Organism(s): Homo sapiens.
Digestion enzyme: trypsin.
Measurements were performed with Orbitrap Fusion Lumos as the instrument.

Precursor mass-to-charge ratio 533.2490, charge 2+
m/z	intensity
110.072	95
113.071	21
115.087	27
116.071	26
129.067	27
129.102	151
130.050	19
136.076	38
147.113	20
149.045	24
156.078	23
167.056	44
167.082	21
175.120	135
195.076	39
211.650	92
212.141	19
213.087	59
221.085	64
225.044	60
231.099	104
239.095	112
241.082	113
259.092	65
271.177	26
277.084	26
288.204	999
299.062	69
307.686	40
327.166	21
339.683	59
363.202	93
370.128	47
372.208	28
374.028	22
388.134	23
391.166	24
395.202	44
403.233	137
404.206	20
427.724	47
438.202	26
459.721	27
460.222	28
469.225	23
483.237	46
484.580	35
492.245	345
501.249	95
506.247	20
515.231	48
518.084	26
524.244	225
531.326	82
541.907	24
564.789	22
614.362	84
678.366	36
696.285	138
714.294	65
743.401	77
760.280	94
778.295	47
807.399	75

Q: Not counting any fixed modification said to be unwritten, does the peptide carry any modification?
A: Yes. Mods: oxidation on M4.

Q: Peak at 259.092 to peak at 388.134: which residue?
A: The match is glutamate (E): gap 129.042, residue mass 129.043.

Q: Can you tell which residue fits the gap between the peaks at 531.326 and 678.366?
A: The spacing of 147.040 matches methionine (M) with oxidation, whose residue mass is 147.035.

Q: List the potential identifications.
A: EEEM(+15.99)KDLR (99%)

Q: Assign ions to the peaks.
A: 288.204 y2, 524.244 prec-H2O^2, 403.233 y3, 175.120 y1, 241.082 b2-H2O, 231.099 a2, 501.249 prec-CH4SO^2, 760.280 b6-H2O, 614.362 y5-CH4SO, 531.326 y4, 807.399 y6, 259.092 b2, 714.294 b6-CH4SO, 339.683 y5^2, 370.128 b3-H2O, 778.295 b6, 395.202 y6-H2O^2, 307.686 y5-CH4SO^2, 678.366 y5, 372.208 y6-CH4SO^2, 460.222 y7-NH3^2, 459.721 y7-H2O^2, 277.084 internal-EM(+15.99), 271.177 y2-NH3, 391.166 internal-M(+15.99)KD, 388.134 b3, 404.206 y6^2

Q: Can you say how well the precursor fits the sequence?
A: The error is +2.5 ppm, given a calculated m/z of 533.2477.

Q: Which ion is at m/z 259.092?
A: That peak, m/z 259.092, is b2: the first 2 residues (EE), charge 1+.